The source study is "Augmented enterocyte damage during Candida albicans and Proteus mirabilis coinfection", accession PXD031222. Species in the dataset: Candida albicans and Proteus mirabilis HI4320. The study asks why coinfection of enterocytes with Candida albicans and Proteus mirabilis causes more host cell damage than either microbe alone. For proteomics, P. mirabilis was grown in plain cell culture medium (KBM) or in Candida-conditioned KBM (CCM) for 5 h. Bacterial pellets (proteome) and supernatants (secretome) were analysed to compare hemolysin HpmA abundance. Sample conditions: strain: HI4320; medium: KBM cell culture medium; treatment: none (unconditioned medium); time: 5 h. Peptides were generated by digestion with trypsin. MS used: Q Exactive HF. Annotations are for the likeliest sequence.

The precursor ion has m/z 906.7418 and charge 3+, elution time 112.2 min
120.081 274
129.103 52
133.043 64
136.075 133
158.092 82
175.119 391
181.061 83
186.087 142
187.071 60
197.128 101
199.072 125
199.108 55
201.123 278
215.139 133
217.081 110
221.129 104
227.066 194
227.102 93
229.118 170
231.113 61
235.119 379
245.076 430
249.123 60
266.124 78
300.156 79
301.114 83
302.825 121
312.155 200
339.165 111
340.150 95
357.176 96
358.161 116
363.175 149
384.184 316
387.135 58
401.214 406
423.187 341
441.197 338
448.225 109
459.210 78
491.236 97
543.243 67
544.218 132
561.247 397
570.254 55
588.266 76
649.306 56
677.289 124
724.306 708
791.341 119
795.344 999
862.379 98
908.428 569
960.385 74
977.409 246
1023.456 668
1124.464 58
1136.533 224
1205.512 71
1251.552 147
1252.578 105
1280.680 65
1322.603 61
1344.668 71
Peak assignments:
mz,ion
120.08,immonium F
133.04,immonium C(cam)
136.08,immonium Y
158.09,y1-NH3
175.12,y1
186.09,int QG
187.07,int GE
197.13,int LT-H2O
199.11,int PE-CO
201.12,int DL-CO
215.14,int LT
217.08,a2
221.13,int TF-CO
227.07,b2-H2O
227.10,int PE
229.12,int DL
231.11,int TF-H2O
235.12,int PH
245.08,b2
249.12,int TF
266.12,int HQ
300.16,int ADI
301.11,int GEN
340.15,b3-H2O
358.16,b3
363.18,int PHQ
384.18,y3-NH3
387.14,int C(+57.02)PE
401.21,y3
441.20,b4-H2O
459.21,b4
491.24,int PHQQ
544.22,y4-NH3
561.25,y4
588.27,b5-H2O
724.31,y5
795.34,y6
908.43,y7
1023.46,y8
1136.53,y9
1322.60,y11
Proposed sequence: EDLTFPHQQGENADIDIAYC(+57.02)PER
Confidence in the match: high
Close rivals: none found
Modifications: carbamidomethylation on C20
Formula: C116H172N32O42S
Theoretical neutral mass: 2717.2028 Da
Share of listed intensity explained: 78%
Bond coverage: 12 of 22
From protein: UDP-N-acetyl-D-mannosamine dehydrogenase (rffD, B4F1W0)
Taxon: Proteus mirabilis
Observed mass: 2717.204 Da
Residues the ladder does not order: E1-D2, F5-N12, A13-D14, P21-E22